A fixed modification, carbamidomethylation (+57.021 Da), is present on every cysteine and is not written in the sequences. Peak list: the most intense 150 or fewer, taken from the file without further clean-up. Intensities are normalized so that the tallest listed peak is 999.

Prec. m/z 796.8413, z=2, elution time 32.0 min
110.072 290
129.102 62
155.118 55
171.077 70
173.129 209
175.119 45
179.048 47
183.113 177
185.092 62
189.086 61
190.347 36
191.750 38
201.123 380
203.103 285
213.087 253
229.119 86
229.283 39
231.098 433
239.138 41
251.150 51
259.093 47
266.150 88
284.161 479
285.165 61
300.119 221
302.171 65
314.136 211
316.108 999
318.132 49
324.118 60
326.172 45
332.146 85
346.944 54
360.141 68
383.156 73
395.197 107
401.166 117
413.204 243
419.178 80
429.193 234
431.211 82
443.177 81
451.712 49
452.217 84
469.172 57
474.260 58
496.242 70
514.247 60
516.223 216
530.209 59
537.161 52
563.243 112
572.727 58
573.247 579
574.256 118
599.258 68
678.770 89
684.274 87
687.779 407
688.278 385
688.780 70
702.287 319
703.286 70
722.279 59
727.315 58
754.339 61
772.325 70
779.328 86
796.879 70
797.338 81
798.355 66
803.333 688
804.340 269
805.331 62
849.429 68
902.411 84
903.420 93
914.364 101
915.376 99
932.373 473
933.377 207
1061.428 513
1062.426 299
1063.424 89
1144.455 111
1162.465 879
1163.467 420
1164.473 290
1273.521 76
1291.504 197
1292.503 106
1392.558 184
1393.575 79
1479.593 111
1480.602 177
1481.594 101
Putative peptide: ISTETEETEGSLHC
Match confidence: 0.99
Formula: C63H101N17O29S | Calculated monoisotopic mass: 1591.6672 Da | Error: +0.5 ppm | Bonds covered: 13 of 13 | Organism: Homo sapiens | Measured neutral mass: 1591.668 Da | Residues whose order the peaks leave open: none
Ion assignments:
110.072	imm(H)
171.077	int. ST-H2O
173.129	a2
179.048	y1
183.113	b2-H2O
189.086	int. ST
201.123	b2
203.103	int. TE-CO
213.087	int. TE-H2O
231.098	int. TE
251.150	int. LH
259.093	int. EE
284.161	b3-H2O
285.165	b3-H2O 13C
300.119	int. STE-H2O
302.171	b3
314.136	int. TET-H2O
316.108	y2
318.132	int. STE
332.146	int. TET
360.141	int. ETE
413.204	b4-H2O
419.178	int. STET
429.193	y3
431.211	b4
514.247	b5-H2O
516.223	y4
572.727	y10-H2O++
573.247	y5
574.256	y5 13C
684.274	y6-H2O
687.779	y12-H2O++
688.278	y12-H2O++ 13C
688.780	y12-H2O++ 13C2
702.287	y6
703.286	y6 13C
772.325	b7-H2O
803.333	y7
804.340	y7 13C
914.364	y8-H2O
915.376	y8-H2O 13C
932.373	y8
933.377	y8 13C
1061.428	y9
1062.426	y9 13C
1063.424	y9 13C2
1144.455	y10-H2O
1162.465	y10
1163.467	y10 13C
1164.473	y10 13C2
1291.504	y11
1292.503	y11 13C
1392.558	y12
1479.593	y13
1480.602	y13 13C
1481.594	y13 13C2

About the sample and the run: organism=Homo sapiens. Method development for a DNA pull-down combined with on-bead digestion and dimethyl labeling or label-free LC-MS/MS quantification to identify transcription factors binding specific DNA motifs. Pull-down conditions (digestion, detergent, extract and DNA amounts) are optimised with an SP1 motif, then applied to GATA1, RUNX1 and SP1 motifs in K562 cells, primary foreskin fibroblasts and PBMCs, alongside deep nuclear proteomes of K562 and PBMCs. Sample conditions: material: peripheral blood mononuclear cell nuclear extract; treatment: none (nuclear proteome); extract: nuclear extract, FASP digest; method: label-free, SAX fractionation; fraction: SAX pH 4. Peptides were fragmented with HCD.